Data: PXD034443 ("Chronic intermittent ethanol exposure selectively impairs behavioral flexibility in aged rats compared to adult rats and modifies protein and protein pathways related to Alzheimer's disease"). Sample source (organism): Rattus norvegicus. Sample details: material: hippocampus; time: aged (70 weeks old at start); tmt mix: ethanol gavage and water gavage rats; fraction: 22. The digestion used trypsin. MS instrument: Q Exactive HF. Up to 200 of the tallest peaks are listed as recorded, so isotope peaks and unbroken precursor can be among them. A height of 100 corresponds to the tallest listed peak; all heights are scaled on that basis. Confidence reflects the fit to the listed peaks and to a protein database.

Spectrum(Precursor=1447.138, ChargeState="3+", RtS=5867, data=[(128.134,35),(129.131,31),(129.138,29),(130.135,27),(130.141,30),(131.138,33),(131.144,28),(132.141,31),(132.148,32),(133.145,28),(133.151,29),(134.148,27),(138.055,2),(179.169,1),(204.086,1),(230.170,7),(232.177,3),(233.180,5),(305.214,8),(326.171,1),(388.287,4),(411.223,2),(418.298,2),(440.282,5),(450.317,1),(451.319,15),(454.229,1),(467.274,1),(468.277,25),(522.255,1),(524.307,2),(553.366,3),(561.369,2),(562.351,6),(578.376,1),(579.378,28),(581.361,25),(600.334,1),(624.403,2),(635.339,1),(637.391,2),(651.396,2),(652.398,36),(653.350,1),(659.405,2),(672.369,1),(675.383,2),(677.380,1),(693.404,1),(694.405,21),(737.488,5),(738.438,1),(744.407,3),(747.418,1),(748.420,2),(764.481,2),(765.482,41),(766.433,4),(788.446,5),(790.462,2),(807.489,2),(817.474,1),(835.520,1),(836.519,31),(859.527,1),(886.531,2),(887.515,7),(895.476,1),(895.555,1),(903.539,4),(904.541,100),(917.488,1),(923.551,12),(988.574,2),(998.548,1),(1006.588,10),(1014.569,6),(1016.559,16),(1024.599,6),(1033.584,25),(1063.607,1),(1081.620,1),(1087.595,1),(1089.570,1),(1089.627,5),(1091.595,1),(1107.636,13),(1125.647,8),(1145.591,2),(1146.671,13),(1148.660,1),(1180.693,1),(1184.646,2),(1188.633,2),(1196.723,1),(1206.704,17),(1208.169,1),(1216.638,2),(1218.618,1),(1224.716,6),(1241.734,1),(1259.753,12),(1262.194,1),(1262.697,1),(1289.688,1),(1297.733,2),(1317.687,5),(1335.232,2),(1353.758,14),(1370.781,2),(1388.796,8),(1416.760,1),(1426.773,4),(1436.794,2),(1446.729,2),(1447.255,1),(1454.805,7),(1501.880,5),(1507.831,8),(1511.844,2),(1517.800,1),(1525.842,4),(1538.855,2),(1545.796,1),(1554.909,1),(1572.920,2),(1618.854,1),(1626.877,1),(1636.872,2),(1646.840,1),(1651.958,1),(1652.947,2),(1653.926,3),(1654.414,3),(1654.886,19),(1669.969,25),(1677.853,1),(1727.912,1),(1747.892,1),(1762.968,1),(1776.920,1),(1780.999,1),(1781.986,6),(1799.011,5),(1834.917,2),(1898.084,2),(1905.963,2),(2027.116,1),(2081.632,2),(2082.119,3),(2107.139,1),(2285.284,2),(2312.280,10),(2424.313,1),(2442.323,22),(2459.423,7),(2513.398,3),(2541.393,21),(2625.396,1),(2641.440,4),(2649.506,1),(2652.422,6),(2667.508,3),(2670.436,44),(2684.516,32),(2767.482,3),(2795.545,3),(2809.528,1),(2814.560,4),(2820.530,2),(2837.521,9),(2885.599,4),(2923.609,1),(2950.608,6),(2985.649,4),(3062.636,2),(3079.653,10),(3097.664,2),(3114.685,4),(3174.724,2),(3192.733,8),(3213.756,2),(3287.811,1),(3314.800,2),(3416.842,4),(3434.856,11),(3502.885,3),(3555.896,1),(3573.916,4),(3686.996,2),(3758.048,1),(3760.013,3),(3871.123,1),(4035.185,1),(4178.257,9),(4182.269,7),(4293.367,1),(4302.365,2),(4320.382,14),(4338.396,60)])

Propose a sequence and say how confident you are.
1) (tmtpro)-YIAIASTTVETAEPEK(tmtpro)EVEPALELLEPIDQK(tmtpro) | near certain, 99%

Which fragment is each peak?
y1 (451.319), y2 (579.378), y3 (694.405), y4 (807.489), y5 (904.541), y6 (1033.584), y7 (1146.671), y8 (1259.753), y9 (1388.796), y10 (1501.880), y11 (1572.920), y12 (1669.969), y13 (1799.011), y14 (1898.084), y15 (2027.116), y16 (2459.423), y19 (2814.560), y20 (2885.599), y25 (3416.842), b1 (468.277), b2 (581.361), b3 (652.398), b4 (765.482), b5 (836.519), b6 (923.551), b7 (1024.599), b8 (1125.647), b9 (1224.716), b10 (1353.758), b11 (1454.805), b12 (1525.842), b13 (1654.886), b17 (2442.323), b18 (2541.393), b19 (2670.436), b20 (2767.482), b25(2+) (1653.926), y2-H2O (561.369), y2-NH3 (562.351), y3-NH3 (677.380), y4-NH3 (790.462), y5-H2O (886.531), y5-NH3 (887.515), y6-NH3 (1016.559), y8-H2O (1241.734), y9-H2O (1370.781), y11-H2O (1554.909), y12-H2O (1651.958), y12-NH3 (1652.947), y13-H2O (1780.999), y13-NH3 (1781.986), y18-H2O (2667.508), y22-H2O (3097.664), b7-H2O (1006.588), b8-H2O (1107.636), b9-H2O (1206.704), b11-H2O (1436.794), b12-H2O (1507.831), b13-H2O (1636.872), b17-H2O (2424.313), b18-H2O(2+) (1262.194), b19-H2O (2652.422), b21-H2O (2820.530), b23-H2O (3062.636), a1 (440.282), a2 (553.366), a3 (624.403), a4 (737.488), a6 (895.555), a9 (1196.723), a18 (2513.398), int. VEP (326.171), int. EPAL (411.223), int. PIDQ (454.229), int. PALEL (524.307), int. PALELL (637.391), int. PEK(tmtpro) (659.405), int. EPEK(tmtpro) (788.446), whole tag (305.214), reporter ion (128.134), reporter ion (129.131), reporter ion (129.138), reporter ion (130.135), reporter ion (130.141), reporter ion (131.138), reporter ion (131.144), reporter ion (132.141), reporter ion (132.148), reporter ion (133.145), reporter ion (133.151), reporter ion (134.148), b18-H2O(2+) iso1 (1262.697), b25(2+) iso1 (1654.414)